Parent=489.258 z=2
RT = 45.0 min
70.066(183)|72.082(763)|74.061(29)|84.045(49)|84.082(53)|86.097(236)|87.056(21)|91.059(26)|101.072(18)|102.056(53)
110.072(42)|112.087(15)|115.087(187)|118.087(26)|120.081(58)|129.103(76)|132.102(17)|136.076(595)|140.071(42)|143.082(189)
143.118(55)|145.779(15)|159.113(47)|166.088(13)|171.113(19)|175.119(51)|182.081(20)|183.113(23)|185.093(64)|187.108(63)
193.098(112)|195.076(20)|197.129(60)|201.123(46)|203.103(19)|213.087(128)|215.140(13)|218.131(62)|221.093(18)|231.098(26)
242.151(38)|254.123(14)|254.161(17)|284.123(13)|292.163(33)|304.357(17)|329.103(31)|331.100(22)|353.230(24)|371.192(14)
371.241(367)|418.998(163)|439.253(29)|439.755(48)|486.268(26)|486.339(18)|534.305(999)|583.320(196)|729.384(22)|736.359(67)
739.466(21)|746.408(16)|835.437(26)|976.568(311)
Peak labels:
y1 +Y	182.081
y4 +PRV	534.305
y6 +SD	736.359
y7 +V	835.437
b2 +AA	143.082
b3 +V	242.151
a2	115.087
AV-28 internal	143.118
VS-28 internal	159.113
AV internal	171.113
DP-28 internal	185.093
VS internal	187.108
DP internal	213.087
PR internal	254.161
PRV internal	353.230
P immonium	70.066
V immonium	72.082
R-17 immonium	112.087
Y immonium	136.076
Sequence: AAVSDPRVY
Probability correct: 75%
Lower-ranked matches: other, probability 25%

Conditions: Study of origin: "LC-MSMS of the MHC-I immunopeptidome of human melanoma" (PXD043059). Sample: Homo sapiens. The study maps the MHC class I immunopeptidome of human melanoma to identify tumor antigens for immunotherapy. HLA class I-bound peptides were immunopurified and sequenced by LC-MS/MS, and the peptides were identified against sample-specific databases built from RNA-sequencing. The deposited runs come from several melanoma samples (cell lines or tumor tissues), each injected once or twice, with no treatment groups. The sample: extract: MHC class I immunoprecipitated peptides. No digest: the peptides were measured without adding a protease. For these measurements the instrument was orbitrap.